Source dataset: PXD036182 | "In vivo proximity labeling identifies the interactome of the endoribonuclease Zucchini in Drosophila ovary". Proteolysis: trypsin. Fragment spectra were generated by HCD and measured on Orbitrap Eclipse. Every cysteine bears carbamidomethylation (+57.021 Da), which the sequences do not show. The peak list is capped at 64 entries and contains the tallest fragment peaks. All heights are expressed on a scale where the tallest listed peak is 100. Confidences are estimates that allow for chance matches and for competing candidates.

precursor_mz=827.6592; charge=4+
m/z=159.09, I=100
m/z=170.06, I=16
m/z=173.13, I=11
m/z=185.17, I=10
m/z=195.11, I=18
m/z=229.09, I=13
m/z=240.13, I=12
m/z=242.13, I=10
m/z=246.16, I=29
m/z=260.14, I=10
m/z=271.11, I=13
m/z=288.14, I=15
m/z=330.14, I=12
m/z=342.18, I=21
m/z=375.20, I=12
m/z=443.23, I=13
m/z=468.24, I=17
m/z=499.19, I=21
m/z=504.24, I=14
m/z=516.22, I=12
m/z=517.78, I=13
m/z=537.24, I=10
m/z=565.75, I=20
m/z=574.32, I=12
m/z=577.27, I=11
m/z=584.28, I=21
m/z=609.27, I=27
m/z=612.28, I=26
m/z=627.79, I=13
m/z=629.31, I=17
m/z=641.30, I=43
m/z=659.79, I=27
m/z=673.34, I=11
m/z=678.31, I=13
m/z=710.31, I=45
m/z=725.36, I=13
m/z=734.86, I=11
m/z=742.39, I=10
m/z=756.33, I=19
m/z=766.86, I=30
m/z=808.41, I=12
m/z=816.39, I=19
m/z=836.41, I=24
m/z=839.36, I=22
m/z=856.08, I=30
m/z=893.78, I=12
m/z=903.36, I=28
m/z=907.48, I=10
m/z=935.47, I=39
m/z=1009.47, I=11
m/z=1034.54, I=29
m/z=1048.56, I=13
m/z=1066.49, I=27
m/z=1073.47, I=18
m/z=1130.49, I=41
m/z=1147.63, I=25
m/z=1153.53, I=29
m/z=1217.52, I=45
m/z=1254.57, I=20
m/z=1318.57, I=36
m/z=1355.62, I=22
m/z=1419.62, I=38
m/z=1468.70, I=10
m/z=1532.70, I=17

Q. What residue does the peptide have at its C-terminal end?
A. Residue: arginine (R).

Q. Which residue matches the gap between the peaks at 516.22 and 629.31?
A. The difference is 113.09, which corresponds to leucine or isoleucine (L/I), residue mass 113.08.

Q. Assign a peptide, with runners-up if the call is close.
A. {"WTNNLLPSRQFGYVVLTTSGGIM(+15.99)DHEEAR": "firm"}

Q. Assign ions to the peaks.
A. imm(W) at 159.09 | y13++ at 710.31 | y11 at 1217.52 | y5 at 641.30 | y10 at 1130.49 | b25+++ at 935.47 | y13 at 1419.62 | y12 at 1318.57 | y23+++ at 856.08 | y14++ at 766.86 | y2 at 246.16 | y11-CH4SO at 1153.53 | y7 at 903.36 | y12++ at 659.79 | y10-CH4SO at 1066.49 | y11++ at 609.27 | b5-NH3 at 612.28 | y7-CH4SO at 839.36 | y13-CH4SO at 1355.62 | NNL internal at 342.18 | b4-NH3 at 499.19 | y10++ at 565.75 | y12-CH4SO at 1254.57 | y6 at 756.33 | y15++ at 816.39 | y9 at 1073.47 | b5 at 629.31 | y14 at 1532.70 | b2 at 288.14 | y4 at 504.24 | b6-NH3 at 725.36 | y13-CH4SO++ at 678.31 | y12-CH4SO++ at 627.79 | NN internal at 229.09 | TNNL internal at 443.23 | y24+++ at 893.78 | y3 at 375.20 | b4 at 516.22 | TNN internal at 330.14 | y11-CH4SO++ at 577.27 | y14-CH4SO++ at 734.86 | y9-CH4SO at 1009.47 | PSRQFG internal at 673.34 | a2 at 260.14 | b6 at 742.39 | y9++ at 537.24 | y14-CH4SO at 1468.70

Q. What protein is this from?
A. Small ribosomal subunit protein uS8A (RpS15Aa, P48149), residues 89 to 117; number of other genes with the same peptide: 1.

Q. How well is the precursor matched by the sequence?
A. Error -0.4 ppm vs. calculated m/z 827.6596.